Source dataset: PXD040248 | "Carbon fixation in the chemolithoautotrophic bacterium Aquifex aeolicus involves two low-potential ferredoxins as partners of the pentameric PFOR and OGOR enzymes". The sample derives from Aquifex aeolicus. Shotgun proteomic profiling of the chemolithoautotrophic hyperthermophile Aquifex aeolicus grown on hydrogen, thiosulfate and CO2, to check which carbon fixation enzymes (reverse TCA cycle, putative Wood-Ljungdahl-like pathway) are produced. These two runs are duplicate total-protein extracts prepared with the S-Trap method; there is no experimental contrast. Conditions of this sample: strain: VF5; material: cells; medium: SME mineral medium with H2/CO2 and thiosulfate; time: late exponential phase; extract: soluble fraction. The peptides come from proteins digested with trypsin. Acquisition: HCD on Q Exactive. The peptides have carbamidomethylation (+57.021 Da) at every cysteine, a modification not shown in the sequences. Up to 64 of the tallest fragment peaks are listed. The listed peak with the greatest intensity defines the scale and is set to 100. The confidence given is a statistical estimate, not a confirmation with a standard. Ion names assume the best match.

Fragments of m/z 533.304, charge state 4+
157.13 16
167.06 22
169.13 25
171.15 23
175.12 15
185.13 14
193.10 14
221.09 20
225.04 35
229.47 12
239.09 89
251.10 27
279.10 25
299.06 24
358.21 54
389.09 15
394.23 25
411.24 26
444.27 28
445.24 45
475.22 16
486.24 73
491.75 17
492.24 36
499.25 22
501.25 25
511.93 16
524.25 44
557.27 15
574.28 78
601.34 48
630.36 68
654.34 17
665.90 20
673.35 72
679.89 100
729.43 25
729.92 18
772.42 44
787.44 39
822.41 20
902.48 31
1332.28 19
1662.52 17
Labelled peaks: y3 358.21 | y4 445.24 | y5-NH3 557.27 | y5 574.28 | b11²⁺ 630.36 | y6 673.35 | b12²⁺ 679.89 | b13²⁺ 729.43 | y7 772.42 | b7 822.41
Best match: AEQKEHVKPVLVVVESPNK (90%)
Modifications: none
Formula: C95H160N26O29
Calculated monoisotopic mass: 2129.1845 Da
Explained intensity: 36%
Backbone bonds with an ion: 7 of 18
Protein: Reverse gyrase 1 (rgy1, O67037)
Position in protein: 588-606
Taxon: Aquifex aeolicus
Precursor neutral mass: 2129.187 Da
Residues whose order the peaks leave open: A1-V7, K8-L11, P17-K19